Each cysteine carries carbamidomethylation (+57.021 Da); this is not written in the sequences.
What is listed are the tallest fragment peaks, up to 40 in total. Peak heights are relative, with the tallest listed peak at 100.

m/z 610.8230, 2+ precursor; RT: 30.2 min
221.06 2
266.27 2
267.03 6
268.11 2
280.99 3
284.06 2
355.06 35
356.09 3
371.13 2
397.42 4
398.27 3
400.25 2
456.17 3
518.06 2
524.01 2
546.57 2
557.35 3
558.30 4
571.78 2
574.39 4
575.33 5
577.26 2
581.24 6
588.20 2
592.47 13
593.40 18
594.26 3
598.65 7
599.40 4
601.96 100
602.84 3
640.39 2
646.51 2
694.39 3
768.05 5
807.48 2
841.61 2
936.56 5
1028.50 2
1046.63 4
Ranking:
- QREIIYNER: 99%
Elemental formula: C52H85N17O17 | Monoisotopic mass: 1219.6309 Da | Backbone bonds with an ion: 5 of 8 | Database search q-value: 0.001 | Protein: Protein translocase subunit SecA 1 (secA1, A6QF62) | Protein positions: 612-620 | Organism: Staphylococcus aureus | Precursor neutral mass: 1219.631 Da | Residues the ladder does not order: Q1-R2, Y6-E8
Annotated peaks: 601.96 prec-H2O(2+); 581.24 y4; 936.56 y7; 1046.63 b8; 397.42 b3-NH3; 694.39 y5; 807.48 y6; 400.25 y3-H2O; 1028.50 b8-H2O; 640.39 b5

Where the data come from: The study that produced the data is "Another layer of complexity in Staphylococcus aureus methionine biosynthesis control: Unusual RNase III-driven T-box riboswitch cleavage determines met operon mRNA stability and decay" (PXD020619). Sample: Staphylococcus aureus subsp. aureus str. Newman. The protease here was trypsin. The spectra were recorded with CID fragmentation. The fragment scans are low resolution (about ±0.5 m/z).